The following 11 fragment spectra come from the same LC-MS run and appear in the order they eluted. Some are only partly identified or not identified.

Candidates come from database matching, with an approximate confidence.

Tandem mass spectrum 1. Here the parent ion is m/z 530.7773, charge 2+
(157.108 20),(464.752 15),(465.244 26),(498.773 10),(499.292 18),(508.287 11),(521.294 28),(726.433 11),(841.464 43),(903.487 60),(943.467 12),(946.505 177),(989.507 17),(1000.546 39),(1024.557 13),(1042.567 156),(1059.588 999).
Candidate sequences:
- APNEKM(+15.99)KQV (90%)
Chemical formula: C44H77N13O15S; Protein match: Cilia- and flagella-associated protein 298 (CFAP298, P57076); Location: 103-111; Species: Homo sapiens
Annotated peaks: b8 at 943.467; y8 at 989.507

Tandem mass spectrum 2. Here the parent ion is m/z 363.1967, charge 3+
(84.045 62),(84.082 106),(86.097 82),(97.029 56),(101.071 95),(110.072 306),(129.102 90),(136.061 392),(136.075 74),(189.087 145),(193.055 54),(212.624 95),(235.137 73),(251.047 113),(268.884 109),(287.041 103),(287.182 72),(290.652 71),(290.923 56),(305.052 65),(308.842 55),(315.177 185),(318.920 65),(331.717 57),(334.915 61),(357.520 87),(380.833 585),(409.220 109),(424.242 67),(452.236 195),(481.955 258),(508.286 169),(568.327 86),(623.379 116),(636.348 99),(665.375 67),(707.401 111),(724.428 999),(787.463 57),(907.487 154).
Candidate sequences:
- RSAHQVARY (99%)
Chemical formula: C46H74N18O13; Protein match: Pyruvate kinase PKM (PKM, P14618); Location: 436-444; Species: Homo sapiens
Annotated peaks: Q-NH3 immonium at 84.045; Q immonium at 101.071; H immonium at 110.072; Y immonium at 136.075; a3 at 287.182; b5 2+ at 290.652; b3 at 315.177; precursor-NH3 3+ at 357.520; y3 at 409.220; a4 at 424.242; b4 at 452.236; y4 at 508.286; y5 at 636.348

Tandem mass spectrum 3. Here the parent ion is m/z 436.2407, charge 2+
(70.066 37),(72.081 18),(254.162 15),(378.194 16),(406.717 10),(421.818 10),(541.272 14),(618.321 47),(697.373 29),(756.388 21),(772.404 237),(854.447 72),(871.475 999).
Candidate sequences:
- PRASERGV (90%)
Chemical formula: C35H62N14O12; Protein match: Neurabin-2 (PPP1R9B, Q96SB3); Location: 84-91; Species: Homo sapiens
Annotated peaks: P immonium at 70.066; V immonium at 72.081; b2 at 254.162; b5 at 541.272; y6 at 618.321; b6 at 697.373; precursor at 871.475

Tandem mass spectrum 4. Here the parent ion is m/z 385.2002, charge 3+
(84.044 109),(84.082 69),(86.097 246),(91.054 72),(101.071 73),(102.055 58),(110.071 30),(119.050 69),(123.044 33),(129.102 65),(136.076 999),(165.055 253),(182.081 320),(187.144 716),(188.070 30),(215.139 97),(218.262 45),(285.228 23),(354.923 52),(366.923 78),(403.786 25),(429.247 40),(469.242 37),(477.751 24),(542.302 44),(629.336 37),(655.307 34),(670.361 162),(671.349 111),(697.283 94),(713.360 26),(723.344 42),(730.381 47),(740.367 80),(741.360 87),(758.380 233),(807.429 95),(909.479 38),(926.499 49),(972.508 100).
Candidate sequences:
- TLKREQESY (85%)
Chemical formula: C49H80N14O18; Protein match: Golgin subfamily A member 5 (GOLGA5, Q8TBA6); Location: 360-368; Species: Homo sapiens
Annotated peaks: E-H2O immonium at 84.044; K-NH3 immonium at 84.082; L/I immonium at 86.097; Q immonium at 101.071; E immonium at 102.055; Y immonium at 136.076; y1 at 182.081; a2 at 187.144; b2 at 215.139; b8-H2O 2+ at 477.751; KREQ internal at 542.302; b8 at 972.508

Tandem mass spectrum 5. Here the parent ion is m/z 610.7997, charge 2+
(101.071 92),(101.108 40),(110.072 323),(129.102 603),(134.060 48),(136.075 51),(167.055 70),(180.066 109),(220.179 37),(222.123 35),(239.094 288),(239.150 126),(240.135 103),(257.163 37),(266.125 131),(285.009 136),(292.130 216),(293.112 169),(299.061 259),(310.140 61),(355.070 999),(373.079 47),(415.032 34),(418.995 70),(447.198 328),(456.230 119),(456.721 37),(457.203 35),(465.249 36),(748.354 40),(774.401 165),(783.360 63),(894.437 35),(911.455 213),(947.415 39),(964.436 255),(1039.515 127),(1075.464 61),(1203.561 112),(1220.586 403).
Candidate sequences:
- KQSETSIHQY (99%)
Chemical formula: C52H81N15O19; Protein match: STE20-related kinase adapter protein beta (STRADB, Q9C0K7); Location: 21-30; Species: Homo sapiens
Annotated peaks: Q immonium at 101.071; a1 at 101.108; H immonium at 110.072; Y immonium at 136.075; b2-H2O at 239.150; b2-NH3 at 240.135; b2 at 257.163; y2-H2O at 292.130; y2-NH3 at 293.112; y2 at 310.140; y3 at 447.198; b8 2+ at 456.230; y6 at 748.354; b7 at 774.401; b8-NH3 at 894.437; b8 at 911.455; y8-NH3 at 947.415; y8 at 964.436; b9 at 1039.515; y9-NH3 at 1075.464; precursor at 1220.586

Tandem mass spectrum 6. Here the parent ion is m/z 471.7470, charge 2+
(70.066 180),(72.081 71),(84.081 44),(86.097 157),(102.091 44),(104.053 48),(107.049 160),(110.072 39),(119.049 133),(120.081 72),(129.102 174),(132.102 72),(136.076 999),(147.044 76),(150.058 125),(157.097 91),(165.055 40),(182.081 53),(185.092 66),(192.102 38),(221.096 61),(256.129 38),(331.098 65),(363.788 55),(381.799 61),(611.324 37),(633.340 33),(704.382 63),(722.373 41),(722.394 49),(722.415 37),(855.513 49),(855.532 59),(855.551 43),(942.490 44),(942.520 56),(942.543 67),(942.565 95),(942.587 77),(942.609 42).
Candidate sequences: no reliable match

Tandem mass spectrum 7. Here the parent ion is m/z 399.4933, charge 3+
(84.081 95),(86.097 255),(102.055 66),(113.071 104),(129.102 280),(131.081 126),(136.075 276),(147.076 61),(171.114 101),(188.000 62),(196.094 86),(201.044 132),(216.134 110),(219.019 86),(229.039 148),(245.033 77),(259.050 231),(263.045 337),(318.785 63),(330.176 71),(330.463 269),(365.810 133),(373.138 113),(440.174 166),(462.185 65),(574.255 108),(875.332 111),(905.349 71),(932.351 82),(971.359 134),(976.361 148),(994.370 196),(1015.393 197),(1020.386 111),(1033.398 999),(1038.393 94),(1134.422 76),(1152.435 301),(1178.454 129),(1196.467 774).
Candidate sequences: none found

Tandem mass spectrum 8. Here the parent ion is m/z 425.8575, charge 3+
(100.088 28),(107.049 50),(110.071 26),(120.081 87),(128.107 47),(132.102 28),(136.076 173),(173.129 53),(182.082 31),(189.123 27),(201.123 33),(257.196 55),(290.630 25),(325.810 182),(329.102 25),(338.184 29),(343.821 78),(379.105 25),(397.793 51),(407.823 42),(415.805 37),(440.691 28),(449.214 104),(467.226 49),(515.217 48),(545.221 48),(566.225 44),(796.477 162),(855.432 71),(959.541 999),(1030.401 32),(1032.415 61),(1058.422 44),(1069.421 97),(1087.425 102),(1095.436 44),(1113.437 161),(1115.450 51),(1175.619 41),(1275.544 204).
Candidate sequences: unassigned

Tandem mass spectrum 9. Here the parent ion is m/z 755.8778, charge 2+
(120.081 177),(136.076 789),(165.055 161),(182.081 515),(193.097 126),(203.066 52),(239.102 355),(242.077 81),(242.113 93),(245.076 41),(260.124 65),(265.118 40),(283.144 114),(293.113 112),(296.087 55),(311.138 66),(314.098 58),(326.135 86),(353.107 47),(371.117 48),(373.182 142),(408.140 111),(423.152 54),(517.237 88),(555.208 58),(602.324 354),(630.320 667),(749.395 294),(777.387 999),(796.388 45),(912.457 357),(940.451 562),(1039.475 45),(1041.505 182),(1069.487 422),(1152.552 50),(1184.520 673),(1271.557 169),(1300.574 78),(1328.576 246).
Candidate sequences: no peptide assigned

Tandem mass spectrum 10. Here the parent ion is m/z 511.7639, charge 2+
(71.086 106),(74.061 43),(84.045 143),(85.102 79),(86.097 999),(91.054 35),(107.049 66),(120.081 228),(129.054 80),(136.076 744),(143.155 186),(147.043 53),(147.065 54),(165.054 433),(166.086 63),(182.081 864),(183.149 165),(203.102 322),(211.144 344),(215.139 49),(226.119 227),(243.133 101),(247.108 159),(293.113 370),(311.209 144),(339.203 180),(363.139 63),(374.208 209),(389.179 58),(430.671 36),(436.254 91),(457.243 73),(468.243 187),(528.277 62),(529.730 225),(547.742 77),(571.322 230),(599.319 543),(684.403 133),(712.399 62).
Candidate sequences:
- PLYPGALEY (90%)
Chemical formula: C50H71N9O14; Protein match: Homeodomain-interacting protein kinase 3 (HIPK3, Q9H422); Location: 397-405; Species: Homo sapiens
Annotated peaks: E-H2O immonium at 84.045; L/I immonium at 86.097; Y immonium at 136.076; y1 at 182.081; a2 at 183.149; b2 at 211.144; LE-CO internal at 215.139; PGA internal at 226.119; LE internal at 243.133; y2-H2O at 293.113; PGAL internal at 339.203; b3 at 374.208; YPGA internal at 389.179; PGALE internal at 468.243; b5 at 528.277; a6 at 571.322; b6 at 599.319; a7 at 684.403; b7 at 712.399

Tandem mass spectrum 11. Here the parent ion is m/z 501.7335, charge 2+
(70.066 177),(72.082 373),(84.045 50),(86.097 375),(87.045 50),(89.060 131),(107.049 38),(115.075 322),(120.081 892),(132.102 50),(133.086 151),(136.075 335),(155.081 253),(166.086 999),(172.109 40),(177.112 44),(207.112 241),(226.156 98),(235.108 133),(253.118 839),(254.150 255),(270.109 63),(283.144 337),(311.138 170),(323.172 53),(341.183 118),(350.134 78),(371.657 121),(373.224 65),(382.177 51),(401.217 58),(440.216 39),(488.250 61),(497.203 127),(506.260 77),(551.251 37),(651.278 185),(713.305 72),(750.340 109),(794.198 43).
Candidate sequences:
- FYADPGVSF (99%)
Chemical formula: C49H63N9O14; Protein match: Maturin (MTURN, Q8N3F0); Location: 33-41; Species: Homo sapiens
Annotated peaks: P immonium at 70.066; V immonium at 72.082; F immonium at 120.081; Y immonium at 136.075; PG internal at 155.081; y1 at 166.086; y2-H2O at 235.108; y2 at 253.118; PGV internal at 254.150; DPG internal at 270.109; a2 at 283.144; b2 at 311.138; PGVS internal at 341.183; YAD internal at 350.134; b3 at 382.177; y5-H2O at 488.250; b4 at 497.203; y5 at 506.260; b6 at 651.278; b7 at 750.340

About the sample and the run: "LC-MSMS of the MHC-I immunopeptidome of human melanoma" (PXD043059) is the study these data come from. Taxon: Homo sapiens. Data were acquired on peptides that had not been treated with a protease. The instrument used was orbitrap.